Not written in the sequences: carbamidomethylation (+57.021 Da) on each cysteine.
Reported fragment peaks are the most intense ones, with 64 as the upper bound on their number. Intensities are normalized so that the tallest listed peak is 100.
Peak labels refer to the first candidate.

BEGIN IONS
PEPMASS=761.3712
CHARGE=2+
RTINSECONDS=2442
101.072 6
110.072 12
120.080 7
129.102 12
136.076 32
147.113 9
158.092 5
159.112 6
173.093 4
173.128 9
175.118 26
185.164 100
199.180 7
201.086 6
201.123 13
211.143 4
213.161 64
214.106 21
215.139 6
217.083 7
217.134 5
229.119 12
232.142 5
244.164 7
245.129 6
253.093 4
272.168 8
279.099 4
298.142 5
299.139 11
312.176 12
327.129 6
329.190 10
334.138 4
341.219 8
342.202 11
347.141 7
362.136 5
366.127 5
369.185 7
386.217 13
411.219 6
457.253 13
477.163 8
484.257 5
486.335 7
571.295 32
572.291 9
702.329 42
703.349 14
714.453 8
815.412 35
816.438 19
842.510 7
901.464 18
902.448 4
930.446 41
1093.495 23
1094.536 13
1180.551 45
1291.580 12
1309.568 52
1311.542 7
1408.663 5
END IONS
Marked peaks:
y1	175.118
y2	272.168
y3	329.190
y4	386.217
y5	457.253
y6	571.295
y7	702.329
y8	815.412
y9	930.446
y10	1093.495
y11	1180.551
y12	1309.568
y13	1408.663
b2	213.161
b3	342.202
y1-NH3	158.092
y4-NH3	369.185
y12-H2O	1291.580
b4-H2O	411.219
a2	185.164
internal VE-CO	201.123
internal ES	217.083
internal VE	229.119
internal LM	245.129
internal YD	279.099
internal SYD	366.127
imm(Y)	136.076
Candidate peptides:
1) IVESYDLMNAGGPR - secure
Chemical formula: C65H104N18O22S; Mass error: -1.0 ppm; Cleavages seen: 13 of 13; Protein: 3-oxoacyl-[acyl-carrier-protein] synthase 1 (kasA, P9WQD9); Species: Mycobacterium tuberculosis; Precursor neutral mass: 1520.728 Da; Residues whose order the peaks leave open: none

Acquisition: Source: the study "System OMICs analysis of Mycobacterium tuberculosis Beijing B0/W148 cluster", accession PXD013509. The sample material stems from Mycobacterium tuberculosis. Proteogenomic and multi-omics characterisation of Mycobacterium tuberculosis strain RUS_B0, a representative of the Beijing B0/W148 cluster, compared with reference strain H37Rv. Label-free proteomics of cultured cells was combined with genome and RNA-seq data to find expression differences, correct gene start sites and identify new genes; the H37Rv proteome came from a separate dataset. Experimental condition: material: cells; medium: Middlebrook 7H9 with OADC; extract: whole-cell lysate, in-gel trypsin digest. Proteolytic enzyme: trypsin. Instrument: Q Exactive.